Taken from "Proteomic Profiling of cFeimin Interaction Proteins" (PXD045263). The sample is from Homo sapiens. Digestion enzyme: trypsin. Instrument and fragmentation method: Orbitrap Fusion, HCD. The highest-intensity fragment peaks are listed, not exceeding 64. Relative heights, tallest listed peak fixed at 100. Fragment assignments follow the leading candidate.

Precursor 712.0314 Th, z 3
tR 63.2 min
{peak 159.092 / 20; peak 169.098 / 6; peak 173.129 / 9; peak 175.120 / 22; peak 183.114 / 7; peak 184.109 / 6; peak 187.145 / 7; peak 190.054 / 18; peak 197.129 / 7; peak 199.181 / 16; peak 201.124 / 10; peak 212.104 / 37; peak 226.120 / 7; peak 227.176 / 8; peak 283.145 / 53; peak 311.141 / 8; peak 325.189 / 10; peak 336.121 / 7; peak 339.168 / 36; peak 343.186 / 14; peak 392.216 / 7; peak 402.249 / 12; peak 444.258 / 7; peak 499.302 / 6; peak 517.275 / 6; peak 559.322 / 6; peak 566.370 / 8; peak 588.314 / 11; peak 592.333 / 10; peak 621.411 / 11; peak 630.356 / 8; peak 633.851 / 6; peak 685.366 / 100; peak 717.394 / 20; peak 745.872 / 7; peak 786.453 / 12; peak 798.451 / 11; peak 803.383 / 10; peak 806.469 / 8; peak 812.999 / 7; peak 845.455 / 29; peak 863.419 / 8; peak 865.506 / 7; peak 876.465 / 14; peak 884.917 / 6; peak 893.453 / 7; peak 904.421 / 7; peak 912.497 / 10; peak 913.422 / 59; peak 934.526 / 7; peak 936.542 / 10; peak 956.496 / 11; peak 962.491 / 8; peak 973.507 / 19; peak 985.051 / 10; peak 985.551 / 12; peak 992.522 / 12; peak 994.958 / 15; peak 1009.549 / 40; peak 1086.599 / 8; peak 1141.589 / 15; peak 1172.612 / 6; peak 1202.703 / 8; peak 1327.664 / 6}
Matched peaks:
y1 175.120
a2 199.181
b2 227.176
internal PNL 325.189
y6 2+ 343.186
y3 402.249
y4 517.275
y5 588.314
y6 685.366
y7 798.451
b8 863.419
y8 912.497
b9 962.491
y9-NH3 992.522
y9 1009.549
y10 1172.612
Hits:
#1 LLSSGFEEVYPNLPADVQR [high, 99%]
Precursor error: -0.9 ppm; Matched intensity: 32%; Bond coverage: 11 of 18; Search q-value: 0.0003; Order taken from the database: S3-E8, V17-Q18